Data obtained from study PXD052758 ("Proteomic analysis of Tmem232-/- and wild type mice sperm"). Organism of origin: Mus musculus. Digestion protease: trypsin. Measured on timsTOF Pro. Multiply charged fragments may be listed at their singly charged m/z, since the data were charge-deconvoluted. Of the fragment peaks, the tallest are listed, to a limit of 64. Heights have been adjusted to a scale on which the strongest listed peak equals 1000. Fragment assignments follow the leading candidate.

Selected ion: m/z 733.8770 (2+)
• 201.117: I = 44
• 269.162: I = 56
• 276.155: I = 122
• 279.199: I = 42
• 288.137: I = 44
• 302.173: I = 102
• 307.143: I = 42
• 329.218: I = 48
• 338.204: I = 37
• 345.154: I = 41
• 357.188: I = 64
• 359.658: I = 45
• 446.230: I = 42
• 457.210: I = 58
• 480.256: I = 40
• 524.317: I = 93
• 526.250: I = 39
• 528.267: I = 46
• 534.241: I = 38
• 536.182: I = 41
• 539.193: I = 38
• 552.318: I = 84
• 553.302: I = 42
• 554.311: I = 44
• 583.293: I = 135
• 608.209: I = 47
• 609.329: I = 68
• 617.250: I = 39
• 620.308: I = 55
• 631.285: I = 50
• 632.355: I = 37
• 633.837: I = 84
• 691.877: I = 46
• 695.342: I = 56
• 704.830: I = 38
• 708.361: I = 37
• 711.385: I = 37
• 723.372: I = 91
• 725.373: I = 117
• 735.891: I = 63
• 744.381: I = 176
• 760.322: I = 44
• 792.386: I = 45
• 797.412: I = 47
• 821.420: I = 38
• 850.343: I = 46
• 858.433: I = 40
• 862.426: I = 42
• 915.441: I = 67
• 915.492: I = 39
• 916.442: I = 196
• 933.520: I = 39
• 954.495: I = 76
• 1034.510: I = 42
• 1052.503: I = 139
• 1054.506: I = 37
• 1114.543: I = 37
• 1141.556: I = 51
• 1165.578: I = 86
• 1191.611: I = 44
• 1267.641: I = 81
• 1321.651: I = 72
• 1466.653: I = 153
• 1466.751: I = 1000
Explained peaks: [(276.155, "y_2"), (534.241, "y_4"), (744.381, "y_6"), (858.433, "y_7"), (915.441, "y_8"), (1052.503, "y_9"), (1165.578, "y_10"), (583.293, "y_10(2+)"), (302.173, "b_3"), (552.318, "b_5"), (609.329, "b_6"), (723.372, "b_7"), (933.520, "b_9"), (1191.611, "b_11"), (1034.510, "y_9-H2O"), (915.492, "b_9-H2O"), (524.317, "a_5"), (725.373, "precursor-NH3(2+)"), (1466.751, "precursor")]
Assignment: SLTLHGNPIEEEK
ID confidence: 99%
Could also be: none found
PTMs: none | Calculated monoisotopic mass: 1465.7413 Da | Intensity explained: 51% | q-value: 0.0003 | Observed mass: 1465.739 Da | Stretches of unproven order: S1-T3, P8-I9, E12-K13